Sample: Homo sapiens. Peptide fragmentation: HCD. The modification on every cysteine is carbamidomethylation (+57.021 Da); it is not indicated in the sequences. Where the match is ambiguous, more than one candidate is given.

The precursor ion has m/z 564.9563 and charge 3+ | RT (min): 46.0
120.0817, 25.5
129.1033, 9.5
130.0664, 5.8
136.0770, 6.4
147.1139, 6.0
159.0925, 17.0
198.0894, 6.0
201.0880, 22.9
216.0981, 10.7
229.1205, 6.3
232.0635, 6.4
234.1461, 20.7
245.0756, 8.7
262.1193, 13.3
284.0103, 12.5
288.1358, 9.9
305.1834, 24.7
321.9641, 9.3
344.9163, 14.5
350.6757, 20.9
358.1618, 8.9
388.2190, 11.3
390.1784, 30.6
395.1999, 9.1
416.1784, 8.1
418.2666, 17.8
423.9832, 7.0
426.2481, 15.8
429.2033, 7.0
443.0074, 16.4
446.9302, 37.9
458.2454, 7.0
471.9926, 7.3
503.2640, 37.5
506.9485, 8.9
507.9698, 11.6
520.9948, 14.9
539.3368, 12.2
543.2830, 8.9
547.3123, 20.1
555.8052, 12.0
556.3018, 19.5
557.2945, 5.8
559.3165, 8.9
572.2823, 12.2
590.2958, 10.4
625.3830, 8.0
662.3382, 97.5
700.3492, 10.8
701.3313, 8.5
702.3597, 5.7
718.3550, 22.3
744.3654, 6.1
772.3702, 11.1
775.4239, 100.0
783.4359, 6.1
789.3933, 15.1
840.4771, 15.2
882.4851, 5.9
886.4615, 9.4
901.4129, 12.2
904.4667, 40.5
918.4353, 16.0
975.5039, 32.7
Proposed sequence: FNQLSQAELDELASK [99%]
Modified residues: none; Molecular formula: C73H117N19O27; Calculated monoisotopic mass: 1691.8366 Da; Precursor mass error: +6.2 ppm; Backbone bonds with an ion: 13 of 14; Protein: EF-hand domain-containing protein 1 (EFHC1, Q5JVL4); Location: 54-68; Protein's organism: Homo sapiens; Measured neutral mass: 1691.847 Da
Fragment assignments: 147.11: y1 +K; 234.15: y2 +S; 305.18: y3 +A; 418.27: y4 +L; 547.31: y5 +E; 662.34: y6 +D; 775.42: y7 +L; 388.22: y7++; 904.47: y8 +E; 975.50: y9 +A; 262.12: b2 +FN; 390.18: b3 +Q; 503.26: b4 +L; 590.30: b5 +S; 718.36: b6 +Q; 789.39: b7 +A; 918.44: b8 +E; 129.10: y1-H2O; 886.46: y8-H2O; 543.28: y10-H2O++; 572.28: b5-H2O; 700.35: b6-H2O; 701.33: b6-NH3; 772.37: b7-NH3; 901.41: b8-NH3; 198.09: int(SQ-H2O); 201.09: int(AE); 216.10: int(SQ); 229.12: int(LD); 245.08: int(DE); 358.16: int(ELD); 416.18: int(SQAE); 429.20: int(AELD); 120.08: Imm-F